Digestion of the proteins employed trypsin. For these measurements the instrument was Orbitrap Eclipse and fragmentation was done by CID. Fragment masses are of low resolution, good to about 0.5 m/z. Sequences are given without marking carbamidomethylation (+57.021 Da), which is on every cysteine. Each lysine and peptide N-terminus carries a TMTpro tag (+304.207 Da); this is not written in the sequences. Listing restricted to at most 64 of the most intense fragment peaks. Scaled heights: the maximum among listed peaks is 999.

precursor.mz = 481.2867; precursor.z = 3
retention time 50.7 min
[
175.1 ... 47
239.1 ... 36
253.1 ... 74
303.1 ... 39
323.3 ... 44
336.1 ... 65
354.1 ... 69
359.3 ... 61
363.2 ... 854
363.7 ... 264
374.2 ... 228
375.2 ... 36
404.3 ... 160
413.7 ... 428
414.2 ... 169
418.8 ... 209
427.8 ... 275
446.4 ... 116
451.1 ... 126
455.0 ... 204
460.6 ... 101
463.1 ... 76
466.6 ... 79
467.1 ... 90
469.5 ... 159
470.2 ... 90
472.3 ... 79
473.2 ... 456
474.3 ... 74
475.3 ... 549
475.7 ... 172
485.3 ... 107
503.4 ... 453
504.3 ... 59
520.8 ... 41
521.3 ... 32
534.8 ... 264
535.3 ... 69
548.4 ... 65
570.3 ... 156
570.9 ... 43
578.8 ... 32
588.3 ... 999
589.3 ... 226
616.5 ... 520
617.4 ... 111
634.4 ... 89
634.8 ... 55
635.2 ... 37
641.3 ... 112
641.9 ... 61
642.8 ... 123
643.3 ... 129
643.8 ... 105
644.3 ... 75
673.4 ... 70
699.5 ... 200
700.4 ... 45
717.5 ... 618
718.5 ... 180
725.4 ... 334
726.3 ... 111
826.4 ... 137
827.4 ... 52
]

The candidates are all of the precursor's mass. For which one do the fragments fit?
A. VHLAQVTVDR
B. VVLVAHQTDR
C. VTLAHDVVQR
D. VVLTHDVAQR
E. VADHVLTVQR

Option D: VVLTHDVAQR. b and y ions matched to peaks: 9 for A, 8 for B, 10 for C, 19 for D and 12 for E.

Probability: 0.99
Peaks accounted for: y(1) at 175.1, y(2) at 303.1, y(6)^2 at 363.2, y(3) at 374.2, y(3) iso1 at 375.2, b(1) at 404.3, y(7)^2 at 413.7, b(5)-18^2 at 418.8, b(5)^2 at 427.8, y(8)^2 at 470.2, y(4) at 473.2, y(4) iso1 at 474.3, b(6)^2 or b(2)-18 at 485.3, b(2) at 503.4, b(2) iso1 at 504.3, b(7)^2 at 534.8, b(8)^2 or y(5)-18 at 570.3, y(5) at 588.3, y(5) iso1 at 589.3, b(3) at 616.5, b(3) iso1 at 617.4, b(9)^2 at 634.4, b(4)-18 at 699.5, b(4)-18 iso1 at 700.4, b(4) at 717.5, b(4) iso1 at 718.5, y(6) at 725.4, y(6) iso1 at 726.3, y(7) at 826.4, y(7) iso1 at 827.4